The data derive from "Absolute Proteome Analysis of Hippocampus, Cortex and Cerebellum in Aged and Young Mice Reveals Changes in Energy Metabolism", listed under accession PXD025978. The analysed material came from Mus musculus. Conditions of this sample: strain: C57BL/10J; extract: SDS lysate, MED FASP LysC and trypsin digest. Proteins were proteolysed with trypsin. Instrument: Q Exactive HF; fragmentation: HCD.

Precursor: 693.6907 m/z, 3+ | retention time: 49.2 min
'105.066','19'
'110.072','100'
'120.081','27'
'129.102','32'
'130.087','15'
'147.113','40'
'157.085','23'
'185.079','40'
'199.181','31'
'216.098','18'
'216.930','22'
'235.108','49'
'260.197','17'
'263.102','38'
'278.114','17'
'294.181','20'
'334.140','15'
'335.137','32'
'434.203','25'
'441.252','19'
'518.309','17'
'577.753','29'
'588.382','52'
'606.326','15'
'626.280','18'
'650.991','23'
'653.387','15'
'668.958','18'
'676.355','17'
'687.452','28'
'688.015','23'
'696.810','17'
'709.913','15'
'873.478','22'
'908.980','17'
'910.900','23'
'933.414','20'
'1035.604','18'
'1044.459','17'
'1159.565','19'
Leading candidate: DFASCHLAQAPNHVVVSRK
Reliability: good, 90%
Theoretical neutral mass: 2078.0480 Da
Precursor mass error: +1.1 ppm
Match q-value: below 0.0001
Ion assignments: y1 at 147.113 | y5 at 588.382 | y6 at 687.452 | y9 at 1035.604 | y9²⁺ at 518.309 | y13²⁺ at 709.913 | y17²⁺ at 908.980 | y17³⁺ at 606.326 | b2 at 263.102 | b3 at 334.140 | b10 at 1044.459 | b13²⁺ at 696.810 | y1-H2O at 129.102 | y1-NH3 at 130.087 | a2 at 235.108 | prec-NH3³⁺ at 688.015 | imm. H at 110.072 | imm. F at 120.081